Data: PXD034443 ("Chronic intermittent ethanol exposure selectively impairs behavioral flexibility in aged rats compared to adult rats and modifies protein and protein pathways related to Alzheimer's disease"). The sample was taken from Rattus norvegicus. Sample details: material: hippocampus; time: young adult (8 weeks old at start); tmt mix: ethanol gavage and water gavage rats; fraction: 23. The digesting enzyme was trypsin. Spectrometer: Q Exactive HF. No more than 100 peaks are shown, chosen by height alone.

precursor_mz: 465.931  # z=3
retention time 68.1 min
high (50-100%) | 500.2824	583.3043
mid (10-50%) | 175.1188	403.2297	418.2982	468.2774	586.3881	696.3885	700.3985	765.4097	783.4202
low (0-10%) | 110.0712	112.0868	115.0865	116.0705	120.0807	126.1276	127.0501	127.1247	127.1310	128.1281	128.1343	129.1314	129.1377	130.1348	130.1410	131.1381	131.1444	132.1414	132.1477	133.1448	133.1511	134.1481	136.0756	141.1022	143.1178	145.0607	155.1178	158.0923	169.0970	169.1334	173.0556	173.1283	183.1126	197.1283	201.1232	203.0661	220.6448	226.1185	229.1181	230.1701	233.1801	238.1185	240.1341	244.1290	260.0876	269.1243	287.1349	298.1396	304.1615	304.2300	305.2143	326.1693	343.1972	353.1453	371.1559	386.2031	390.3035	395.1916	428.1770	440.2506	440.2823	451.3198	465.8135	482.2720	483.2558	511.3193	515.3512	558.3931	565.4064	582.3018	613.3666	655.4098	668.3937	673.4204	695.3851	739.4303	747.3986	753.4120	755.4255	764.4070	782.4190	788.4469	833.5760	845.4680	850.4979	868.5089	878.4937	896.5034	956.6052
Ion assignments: y1 +R 175.1188; y2 +E 304.1615; y3 +V 403.2297; y4 +P 500.2824; y5 +L 613.3666; y6 +S 700.3985; b1 +[TMTpro]-Y 468.2774; b2 +D 583.3043; b3 +L 696.3885; b4 +S 783.4202; b5 +L 896.5034; y1-NH3 158.0923; y2-NH3 287.1349; y3-NH3 386.2031; y4-H2O 482.2720; y4-NH3 483.2558; b4-H2O 765.4097; b5-H2O 878.4937; a1 440.2823; a3 668.3937; a4 755.4255; a5 868.5089; PV-CO internal 169.1334; LS-CO internal 173.1283; LS-H2O internal 183.1126; PV internal 197.1283; LS internal 201.1232; DL internal 229.1181; PVE internal 326.1693; Imm-R-NH3 112.0868; Imm-Y 136.0756; cleaved tag 305.2143; reporter 126.1276; reporter 127.1247; reporter 127.1310; reporter 128.1281; reporter 128.1343; reporter 129.1314; reporter 129.1377; reporter 130.1348; reporter 130.1410; reporter 131.1381; reporter 131.1444; reporter 132.1414; reporter 132.1477; reporter 133.1448; reporter 133.1511; reporter 134.1481
Peptide call: [TMTpro]-YDLSLPVER (almost certain, 99%)
Modifications: a TMTpro tag on the N-terminus
Molecular formula: C57[13C]7H103N13[15N]2O19
Monoisotopic mass: 1394.7730 Da
Share of listed intensity explained: 74%
Cleavages seen: 8 of 8
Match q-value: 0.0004
Observed mass: 1394.771 Da
Residues the ladder does not order: none